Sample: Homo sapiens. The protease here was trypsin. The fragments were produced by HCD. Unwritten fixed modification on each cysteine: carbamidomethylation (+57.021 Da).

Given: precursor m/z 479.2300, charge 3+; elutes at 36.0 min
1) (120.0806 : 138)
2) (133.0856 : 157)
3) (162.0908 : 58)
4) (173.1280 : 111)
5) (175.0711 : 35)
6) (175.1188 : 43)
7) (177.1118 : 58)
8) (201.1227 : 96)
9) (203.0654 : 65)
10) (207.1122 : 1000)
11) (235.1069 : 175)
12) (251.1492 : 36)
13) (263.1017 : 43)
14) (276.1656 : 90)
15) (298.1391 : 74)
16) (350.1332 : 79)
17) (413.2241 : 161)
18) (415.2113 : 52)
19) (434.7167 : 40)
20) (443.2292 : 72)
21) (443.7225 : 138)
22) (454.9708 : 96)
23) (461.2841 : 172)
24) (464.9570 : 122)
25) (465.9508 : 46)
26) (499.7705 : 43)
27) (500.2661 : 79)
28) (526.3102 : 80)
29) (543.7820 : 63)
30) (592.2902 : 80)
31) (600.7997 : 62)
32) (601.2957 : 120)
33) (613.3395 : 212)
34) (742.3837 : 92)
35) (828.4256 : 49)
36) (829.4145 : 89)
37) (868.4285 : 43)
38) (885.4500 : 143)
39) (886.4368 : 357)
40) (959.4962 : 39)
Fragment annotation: [(207.1122, "a(2)"), (886.4368, "y(8)"), (613.3395, "y(5)"), (235.1069, "b(2)"), (413.2241, "y(3)"), (120.0806, "F immonium"), (443.7225, "y(8)++"), (601.2957, "y(11)++"), (173.1280, "internal SL-CO"), (201.1227, "internal SL"), (742.3837, "y(6)"), (276.1656, "y(2)"), (829.4145, "y(7)"), (592.2902, "y(11)-H2O++"), (526.3102, "y(4)"), (350.1332, "b(3)"), (500.2661, "y(9)++"), (203.0654, "internal DS"), (543.7820, "y(10)++"), (415.2113, "y(7)++"), (868.4285, "y(8)-H2O"), (175.1188, "y(1)"), (263.1017, "internal FD"), (434.7167, "y(8)-H2O++"), (251.1492, "internal LH"), (175.0711, "internal DS-CO")]
Sequences that fit:
#1 SFDSLGSQ(deam)SLHTR: 99%
PTMs: deamidation on Q8 | Monoisotopic mass: 1434.6739 Da | Mass error: -4.0 ppm | Intensity explained: 75% | Observed mass: 1434.668 Da | Order not shown by the fragments: S1-F2